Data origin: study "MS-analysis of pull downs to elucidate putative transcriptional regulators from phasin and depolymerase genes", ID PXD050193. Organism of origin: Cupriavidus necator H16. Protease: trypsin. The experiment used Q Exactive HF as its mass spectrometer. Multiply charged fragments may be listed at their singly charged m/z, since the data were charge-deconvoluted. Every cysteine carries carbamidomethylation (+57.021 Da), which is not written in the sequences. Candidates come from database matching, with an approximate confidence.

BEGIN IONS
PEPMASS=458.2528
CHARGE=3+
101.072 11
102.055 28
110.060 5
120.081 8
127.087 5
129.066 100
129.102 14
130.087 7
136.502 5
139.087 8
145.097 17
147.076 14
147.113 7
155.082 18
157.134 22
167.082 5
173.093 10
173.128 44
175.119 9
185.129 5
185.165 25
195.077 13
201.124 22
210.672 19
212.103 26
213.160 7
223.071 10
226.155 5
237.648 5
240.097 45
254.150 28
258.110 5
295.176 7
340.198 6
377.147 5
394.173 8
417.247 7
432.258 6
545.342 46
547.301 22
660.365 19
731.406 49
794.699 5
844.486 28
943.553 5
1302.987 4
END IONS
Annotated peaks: 147.113 is y1+ +K, 432.258 is y3+ +RE, 545.342 is y4+ +I, 660.365 is y5+ +D, 731.406 is y6+ +A, 844.486 is y7+ +I, 943.553 is y8+ +V, 258.110 is b2+ +EQ, 129.102 is y1-H2O+, 130.087 is y1-NH3+, 240.097 is b2-H2O+, 102.055 is a1+, 101.072 is imm Q
Top candidate: EQATVIADIREK 99%
Precursor mass error: +0.6 ppm
Share of listed intensity explained: 35%
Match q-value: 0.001
From protein: H-NS histone family protein (H16_B0227, Q0K4P6)
Species: Cupriavidus necator
Residues the ladder does not order: E1-Q2, A3-T4, R10-E11